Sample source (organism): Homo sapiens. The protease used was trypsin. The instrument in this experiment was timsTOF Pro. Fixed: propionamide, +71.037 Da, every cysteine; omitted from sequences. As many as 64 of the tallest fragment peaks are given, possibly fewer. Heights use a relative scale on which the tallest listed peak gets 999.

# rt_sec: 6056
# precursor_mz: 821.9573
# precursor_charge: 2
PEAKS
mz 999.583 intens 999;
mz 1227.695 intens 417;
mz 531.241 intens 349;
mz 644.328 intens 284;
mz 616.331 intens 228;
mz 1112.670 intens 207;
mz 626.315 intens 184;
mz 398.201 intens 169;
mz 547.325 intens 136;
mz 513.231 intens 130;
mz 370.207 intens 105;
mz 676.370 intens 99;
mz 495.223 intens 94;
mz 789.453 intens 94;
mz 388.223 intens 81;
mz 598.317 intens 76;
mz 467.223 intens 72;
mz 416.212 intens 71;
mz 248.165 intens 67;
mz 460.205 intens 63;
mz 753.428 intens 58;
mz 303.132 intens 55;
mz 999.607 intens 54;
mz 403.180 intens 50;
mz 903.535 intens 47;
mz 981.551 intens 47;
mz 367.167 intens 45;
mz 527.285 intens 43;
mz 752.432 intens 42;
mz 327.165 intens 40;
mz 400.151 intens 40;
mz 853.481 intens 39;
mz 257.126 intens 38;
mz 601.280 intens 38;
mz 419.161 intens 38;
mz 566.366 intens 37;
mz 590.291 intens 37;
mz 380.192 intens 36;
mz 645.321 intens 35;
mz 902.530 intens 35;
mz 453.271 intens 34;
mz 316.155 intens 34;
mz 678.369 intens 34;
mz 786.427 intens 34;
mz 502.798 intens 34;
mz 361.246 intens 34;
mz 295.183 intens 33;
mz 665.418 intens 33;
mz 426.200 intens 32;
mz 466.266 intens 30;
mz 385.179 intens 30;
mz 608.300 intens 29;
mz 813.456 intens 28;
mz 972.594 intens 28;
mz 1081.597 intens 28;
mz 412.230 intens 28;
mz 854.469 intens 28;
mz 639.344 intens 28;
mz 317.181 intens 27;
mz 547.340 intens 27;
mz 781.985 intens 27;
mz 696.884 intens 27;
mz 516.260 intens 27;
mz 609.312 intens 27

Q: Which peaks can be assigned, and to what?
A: 248.165 (y2); 303.132 (b4); 361.246 (y3); 388.223 (a5); 398.201 (b5-18); 416.212 (b5); 453.271 (internal PLLE); 513.231 (b6-18); 531.241 (b6); 547.325 (y4); 616.331 (a7); 626.315 (b7-18); 644.328 (b7); 676.370 (y5); 752.432 (internal PLLEWL); 786.427 (y14^2+); 789.453 (y6); 813.456 (p-17^2+); 854.469 (b9); 902.530 (y7); 999.583 (y8); 1112.670 (y9); 1227.695 (y10)

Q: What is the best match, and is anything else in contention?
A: AGSSIDLPLLEWLTK (prob. 0.99)

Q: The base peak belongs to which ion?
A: m/z 999.583 is identified as y8, representing the last 8 residues (PLLEWLTK), charge 1+.

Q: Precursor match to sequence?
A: The error is +1.4 ppm relative to the theoretical m/z of 821.9562.

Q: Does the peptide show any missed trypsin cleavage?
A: No.